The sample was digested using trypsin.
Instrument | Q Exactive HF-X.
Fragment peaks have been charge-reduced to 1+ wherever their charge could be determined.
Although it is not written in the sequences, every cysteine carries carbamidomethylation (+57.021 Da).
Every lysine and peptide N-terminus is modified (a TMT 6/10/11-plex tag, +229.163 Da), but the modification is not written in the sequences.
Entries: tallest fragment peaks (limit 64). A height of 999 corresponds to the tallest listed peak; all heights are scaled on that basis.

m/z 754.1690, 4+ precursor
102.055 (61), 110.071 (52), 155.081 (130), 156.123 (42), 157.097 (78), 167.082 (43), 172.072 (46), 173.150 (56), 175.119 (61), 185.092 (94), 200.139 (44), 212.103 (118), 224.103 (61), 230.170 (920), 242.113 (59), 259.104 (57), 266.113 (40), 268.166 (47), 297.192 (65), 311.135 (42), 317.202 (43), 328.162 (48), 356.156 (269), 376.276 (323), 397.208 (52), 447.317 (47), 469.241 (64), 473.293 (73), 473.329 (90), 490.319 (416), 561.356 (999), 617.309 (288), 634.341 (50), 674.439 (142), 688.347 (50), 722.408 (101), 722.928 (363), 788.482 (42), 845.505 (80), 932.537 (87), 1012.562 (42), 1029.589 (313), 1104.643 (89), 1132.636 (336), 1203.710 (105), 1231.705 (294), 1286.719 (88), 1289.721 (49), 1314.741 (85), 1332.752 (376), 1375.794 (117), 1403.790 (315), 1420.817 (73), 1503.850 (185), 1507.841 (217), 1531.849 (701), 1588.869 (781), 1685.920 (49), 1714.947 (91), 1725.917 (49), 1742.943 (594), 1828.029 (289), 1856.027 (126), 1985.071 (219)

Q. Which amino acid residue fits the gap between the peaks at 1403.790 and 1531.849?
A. The difference is 128.059, which corresponds to glutamine (Q), residue mass 128.059.

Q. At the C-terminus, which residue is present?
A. Residue: lysine (K).

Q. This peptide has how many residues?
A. Residue count: 24.

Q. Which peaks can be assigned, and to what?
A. 376.276 [y1+], 490.319 [y2+], 561.356 [y3+], 674.439 [y4+], 788.482 [y5+], 845.505 [y6+], 932.537 [y7+], 1029.589 [y8+], 317.202 [b1+], 617.309 [b4+], 688.347 [b5+], 1132.636 [b7+], 1231.705 [b8+], 1332.752 [b9+], 1403.790 [b10+], 1531.849 [b11+], 1588.869 [b12+], 1685.920 [b13+], 1742.943 [b14+], 1856.027 [b15+], 1985.071 [b16+], 473.293 [y2-NH3+], 1012.562 [y8-NH3+], 1314.741 [b9-H2O+], 1725.917 [b14-NH3+], 1104.643 [a7+], 1203.710 [a8+], 1375.794 [a10+], 1503.850 [a11+], 1714.947 [a14+], 1828.029 [a15+], 155.081 [GP internal], 157.097 [PS-CO internal], 167.082 [PS-H2O internal], 172.072 [GN internal], 185.092 [PS internal], 212.103 [GPG internal], 224.103 [PSG-H2O internal], 242.113 [PSG internal], 259.104 [SGN internal], 268.166 [PGL internal], 356.156 [PSGN internal], 397.208 [PGLE internal], 469.241 [PSGNI internal], 102.055 [imm E], 230.170 [intact tag]

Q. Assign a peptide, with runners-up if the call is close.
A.
1) SQGDASKVTAQGPGLEPSGNIANK - 0.99

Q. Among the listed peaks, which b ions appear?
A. b1, b4, b5, b7, b8, b9, b10, b11, b12, b13, b14, b15 and b16.